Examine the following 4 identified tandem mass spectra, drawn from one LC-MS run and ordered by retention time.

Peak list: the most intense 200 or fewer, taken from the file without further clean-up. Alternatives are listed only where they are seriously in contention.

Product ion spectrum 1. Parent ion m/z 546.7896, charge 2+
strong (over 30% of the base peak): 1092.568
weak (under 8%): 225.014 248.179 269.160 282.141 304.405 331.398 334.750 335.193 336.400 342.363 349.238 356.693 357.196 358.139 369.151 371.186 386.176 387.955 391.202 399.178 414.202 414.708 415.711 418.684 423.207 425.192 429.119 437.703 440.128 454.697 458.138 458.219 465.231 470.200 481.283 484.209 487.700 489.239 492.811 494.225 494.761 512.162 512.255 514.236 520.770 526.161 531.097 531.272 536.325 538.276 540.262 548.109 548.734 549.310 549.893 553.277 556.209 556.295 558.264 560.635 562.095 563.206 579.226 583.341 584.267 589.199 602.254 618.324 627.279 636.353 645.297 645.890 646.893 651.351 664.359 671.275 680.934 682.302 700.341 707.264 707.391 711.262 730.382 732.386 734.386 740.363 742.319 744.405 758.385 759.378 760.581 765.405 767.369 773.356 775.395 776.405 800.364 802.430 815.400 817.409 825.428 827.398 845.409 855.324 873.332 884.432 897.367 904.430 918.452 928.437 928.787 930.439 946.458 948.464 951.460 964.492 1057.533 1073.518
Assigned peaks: 335.193 (y3), 636.353 (y6), 707.391 (y7), 386.176 (b3), 558.264 (b5), 645.297 (b6), 758.385 (b7), 845.409 (b8), 423.207 (b8++), 946.458 (b9), 918.452 (y9-H2O), 369.151 (b3-NH3), 540.262 (b5-H2O), 627.279 (b6-H2O), 740.363 (b7-H2O), 371.186 (b7-NH3++), 827.398 (b8-H2O), 414.202 (b8-H2O++), 928.437 (b9-H2O), 730.382 (a7), 538.276 (precursor-NH3++), 1092.568 (precursor)
Candidates, best first:
1. RNDATSISTK: 0.90

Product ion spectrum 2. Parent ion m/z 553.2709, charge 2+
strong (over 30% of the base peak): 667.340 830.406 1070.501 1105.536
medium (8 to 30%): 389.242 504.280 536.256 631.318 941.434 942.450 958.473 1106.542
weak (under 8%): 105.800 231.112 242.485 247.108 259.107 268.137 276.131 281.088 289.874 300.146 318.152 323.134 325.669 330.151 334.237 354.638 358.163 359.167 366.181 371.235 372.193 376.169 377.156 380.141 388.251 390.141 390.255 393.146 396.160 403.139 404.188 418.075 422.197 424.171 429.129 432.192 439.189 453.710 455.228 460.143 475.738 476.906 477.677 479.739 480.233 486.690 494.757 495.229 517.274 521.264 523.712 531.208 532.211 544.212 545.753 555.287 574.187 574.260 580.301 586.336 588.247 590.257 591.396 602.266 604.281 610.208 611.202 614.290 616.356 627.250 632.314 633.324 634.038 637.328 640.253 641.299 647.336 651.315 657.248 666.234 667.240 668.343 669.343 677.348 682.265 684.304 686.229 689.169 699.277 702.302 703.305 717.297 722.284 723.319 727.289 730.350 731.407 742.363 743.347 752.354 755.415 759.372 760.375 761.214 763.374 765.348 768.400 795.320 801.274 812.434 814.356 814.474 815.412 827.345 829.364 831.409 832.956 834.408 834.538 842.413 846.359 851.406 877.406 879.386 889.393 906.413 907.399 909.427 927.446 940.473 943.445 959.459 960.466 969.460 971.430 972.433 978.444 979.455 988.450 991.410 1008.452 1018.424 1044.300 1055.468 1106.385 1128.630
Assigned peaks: 504.280 (y5), 667.340 (y6), 830.406 (y7), 958.473 (y8), 479.739 (y8++), 276.131 (b2), 439.189 (b3), 602.266 (b4), 717.297 (b5), 940.473 (y8-H2O), 259.107 (b2-NH3), 699.277 (b5-H2O), 941.434 (b8-H2O), 1105.536 (precursor), 668.343 (y6 iso1), 831.409 (y7 iso1), 1106.542 (precursor iso1)
Candidates, best first:
1. FQYYDGGKK: 0.99
Apparently also in the isolation window: VTM[Oxidation]QNLNDR [z=2] - 404.188 (y3), 517.274 (y4), 631.318 (y5), 759.372 (y6), 906.413 (y7)

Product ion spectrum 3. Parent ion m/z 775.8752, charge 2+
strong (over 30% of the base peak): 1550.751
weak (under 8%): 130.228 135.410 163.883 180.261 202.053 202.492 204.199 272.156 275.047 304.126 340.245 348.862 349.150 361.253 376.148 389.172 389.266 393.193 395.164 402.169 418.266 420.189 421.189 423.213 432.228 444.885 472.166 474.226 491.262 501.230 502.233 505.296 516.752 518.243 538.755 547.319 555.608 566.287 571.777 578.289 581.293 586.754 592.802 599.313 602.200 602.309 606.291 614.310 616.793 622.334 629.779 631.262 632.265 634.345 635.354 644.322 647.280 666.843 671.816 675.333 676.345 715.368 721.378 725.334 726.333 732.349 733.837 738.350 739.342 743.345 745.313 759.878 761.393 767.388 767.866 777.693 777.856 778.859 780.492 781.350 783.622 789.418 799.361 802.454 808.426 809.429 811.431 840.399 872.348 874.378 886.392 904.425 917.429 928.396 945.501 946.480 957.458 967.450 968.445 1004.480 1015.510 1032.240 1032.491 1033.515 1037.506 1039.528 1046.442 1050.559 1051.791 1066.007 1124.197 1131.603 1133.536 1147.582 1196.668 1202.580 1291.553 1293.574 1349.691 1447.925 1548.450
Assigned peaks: 418.266 (y4), 505.296 (y5), 634.345 (y6), 721.378 (y7), 1032.491 (y10), 516.752 (y10++), 566.287 (y11++), 1202.580 (y12), 1349.691 (y13), 675.333 (y13++), 732.349 (y14++), 349.150 (b3), 420.189 (b4), 606.291 (b6), 743.345 (b7), 917.429 (b9), 1046.442 (b10), 1291.553 (b13), 592.802 (y12-H2O++), 725.334 (b7-H2O), 586.754 (b12-H2O++), 1550.751 (precursor), 421.189 (b4 iso1), 635.354 (y6 iso1), 726.333 (b7-H2O iso1)
Candidates, best first:
1. SNFAVSHSSESGTIK: 0.99

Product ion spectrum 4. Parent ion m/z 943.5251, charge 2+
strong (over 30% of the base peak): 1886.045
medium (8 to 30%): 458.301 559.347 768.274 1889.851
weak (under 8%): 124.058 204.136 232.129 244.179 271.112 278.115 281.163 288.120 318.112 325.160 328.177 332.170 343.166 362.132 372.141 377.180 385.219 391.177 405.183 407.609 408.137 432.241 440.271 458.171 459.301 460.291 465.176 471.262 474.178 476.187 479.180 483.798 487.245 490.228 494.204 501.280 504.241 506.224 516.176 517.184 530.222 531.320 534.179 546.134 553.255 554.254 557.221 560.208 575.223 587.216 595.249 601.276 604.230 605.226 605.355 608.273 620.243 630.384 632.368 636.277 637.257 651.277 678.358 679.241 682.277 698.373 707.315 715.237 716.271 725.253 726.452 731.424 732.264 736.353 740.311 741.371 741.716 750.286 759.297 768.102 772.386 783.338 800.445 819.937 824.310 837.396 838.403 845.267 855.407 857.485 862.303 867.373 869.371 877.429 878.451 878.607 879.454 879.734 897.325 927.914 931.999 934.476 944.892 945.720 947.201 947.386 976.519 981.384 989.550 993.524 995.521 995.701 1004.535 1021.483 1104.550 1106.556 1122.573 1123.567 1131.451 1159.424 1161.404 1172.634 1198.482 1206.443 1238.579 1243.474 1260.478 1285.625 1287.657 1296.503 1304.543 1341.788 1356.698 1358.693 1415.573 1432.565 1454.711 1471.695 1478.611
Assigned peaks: 204.136 (y2), 432.241 (y4), 531.320 (y5), 632.368 (y6), 800.445 (y8), 385.219 (b3), 857.485 (b7), 678.358 (b13++)
Candidates, best first:
1. RLDYPVLTAGPATVLDGK: 0.90

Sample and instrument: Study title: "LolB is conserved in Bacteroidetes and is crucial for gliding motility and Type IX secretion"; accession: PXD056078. This one is from Flavobacterium johnsoniae. Proteins were proteolysed with trypsin. Measurements were performed with timsTOF Pro as the instrument.